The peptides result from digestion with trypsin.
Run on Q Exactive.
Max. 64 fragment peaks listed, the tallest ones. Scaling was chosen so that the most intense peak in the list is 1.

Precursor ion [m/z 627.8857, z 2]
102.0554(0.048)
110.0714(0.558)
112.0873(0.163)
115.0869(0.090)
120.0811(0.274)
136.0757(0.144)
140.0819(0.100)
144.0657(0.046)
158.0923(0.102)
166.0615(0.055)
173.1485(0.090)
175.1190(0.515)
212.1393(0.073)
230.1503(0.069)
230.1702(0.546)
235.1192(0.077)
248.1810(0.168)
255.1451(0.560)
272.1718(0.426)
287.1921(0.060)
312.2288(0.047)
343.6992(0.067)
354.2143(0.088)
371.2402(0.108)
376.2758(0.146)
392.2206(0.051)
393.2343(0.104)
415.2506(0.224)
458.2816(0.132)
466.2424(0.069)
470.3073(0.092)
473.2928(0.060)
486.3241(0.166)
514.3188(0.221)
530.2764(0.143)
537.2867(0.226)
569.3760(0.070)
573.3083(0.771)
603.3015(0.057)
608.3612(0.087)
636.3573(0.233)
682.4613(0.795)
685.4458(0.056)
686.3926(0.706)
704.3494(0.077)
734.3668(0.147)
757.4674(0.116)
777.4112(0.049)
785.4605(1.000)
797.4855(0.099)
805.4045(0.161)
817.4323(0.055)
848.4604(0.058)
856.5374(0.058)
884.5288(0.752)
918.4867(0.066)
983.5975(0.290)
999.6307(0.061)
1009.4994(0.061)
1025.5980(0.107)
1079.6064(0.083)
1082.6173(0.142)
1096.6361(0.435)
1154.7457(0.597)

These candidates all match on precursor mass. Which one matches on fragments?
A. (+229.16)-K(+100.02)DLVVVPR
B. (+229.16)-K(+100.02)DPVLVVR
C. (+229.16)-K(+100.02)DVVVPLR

A, which is (+229.16)-K(+100.02)DLVVVPR. Counting the matched b and y ions gives 14 for A, 5 for B and 5 for C.

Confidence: highly likely
Assignments:
- 175.1190: y1
- 272.1718: y2
- 371.2402: y3
- 470.3073: y4
- 569.3760: y5
- 682.4613: y6
- 797.4855: y7
- 458.2816: b1
- 573.3083: b2
- 686.3926: b3
- 785.4605: b4
- 393.2343: b4²⁺
- 884.5288: b5
- 983.5975: b6
- 158.0923: y1-NH3
- 255.1451: y2-NH3
- 354.2143: y3-NH3
- 757.4674: a4
- 856.5374: a5
- 312.2288: LVV internal
- 112.0873: immonium R-NH3
- 230.1702: intact tag